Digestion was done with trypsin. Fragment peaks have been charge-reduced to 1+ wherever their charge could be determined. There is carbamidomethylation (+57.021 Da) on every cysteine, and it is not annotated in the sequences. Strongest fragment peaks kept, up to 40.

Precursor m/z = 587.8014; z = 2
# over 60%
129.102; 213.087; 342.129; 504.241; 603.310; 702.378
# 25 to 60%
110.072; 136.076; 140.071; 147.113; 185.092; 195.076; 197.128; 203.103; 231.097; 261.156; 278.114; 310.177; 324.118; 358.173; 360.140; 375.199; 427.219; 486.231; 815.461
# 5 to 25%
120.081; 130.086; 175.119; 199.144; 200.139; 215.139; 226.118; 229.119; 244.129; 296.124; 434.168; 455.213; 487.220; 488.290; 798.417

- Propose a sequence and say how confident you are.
  ETEIVVENNK [very high]

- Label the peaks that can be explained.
  147.11 [y1]; 261.16 [y2]; 375.20 [y3]; 504.24 [y4]; 603.31 [y5]; 702.38 [y6]; 815.46 [y7]; 231.10 [b2]; 360.14 [b3]; 129.10 [y1-H2O]; 130.09 [y1-NH3]; 244.13 [y2-NH3]; 358.17 [y3-NH3]; 486.23 [y4-H2O]; 487.22 [y4-NH3]; 213.09 [b2-H2O]; 342.13 [b3-H2O]; 455.21 [b4-H2O]; 203.10 [a2]; 199.14 [int. VV]; 229.12 [int. VE]

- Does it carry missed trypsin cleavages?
  No missed cleavages.

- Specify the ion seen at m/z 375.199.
  The ion observed at m/z 375.199 is y3. It represents the last 3 residues (NNK), charge 1+.

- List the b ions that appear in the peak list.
  b2 and b3.